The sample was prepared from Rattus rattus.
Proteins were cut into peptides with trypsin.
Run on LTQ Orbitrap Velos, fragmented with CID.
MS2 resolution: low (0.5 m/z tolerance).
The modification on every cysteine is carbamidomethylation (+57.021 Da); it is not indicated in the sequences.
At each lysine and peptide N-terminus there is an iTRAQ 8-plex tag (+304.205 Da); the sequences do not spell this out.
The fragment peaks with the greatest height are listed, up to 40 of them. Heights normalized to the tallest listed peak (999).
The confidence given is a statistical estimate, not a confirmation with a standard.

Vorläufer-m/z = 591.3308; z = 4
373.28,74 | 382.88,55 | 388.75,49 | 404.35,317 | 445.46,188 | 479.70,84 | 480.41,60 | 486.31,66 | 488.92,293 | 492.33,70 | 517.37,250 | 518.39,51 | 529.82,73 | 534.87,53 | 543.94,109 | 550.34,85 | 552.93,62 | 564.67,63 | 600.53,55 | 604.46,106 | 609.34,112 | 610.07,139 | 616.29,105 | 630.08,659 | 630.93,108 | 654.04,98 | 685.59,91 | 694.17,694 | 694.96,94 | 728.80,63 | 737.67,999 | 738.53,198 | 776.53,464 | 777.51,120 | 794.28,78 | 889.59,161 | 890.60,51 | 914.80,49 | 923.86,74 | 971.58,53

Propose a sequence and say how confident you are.
VLSGDLSQLPAGVRDFVER, probability 0.99

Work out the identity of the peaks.
404.35	b1
445.46	b6²⁺
517.37	b2
518.39	b2 iso1
550.34	y4
600.53	b9-H2O²⁺
604.46	b3
609.34	b9²⁺
616.29	y17³⁺
630.08	y11²⁺
654.04	y18³⁺
694.17	y12²⁺
737.67	y13²⁺
776.53	b5
777.51	b5 iso1
794.28	y14²⁺
889.59	b6
890.60	b6 iso1

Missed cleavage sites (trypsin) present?
Count: 1. Location: after R14.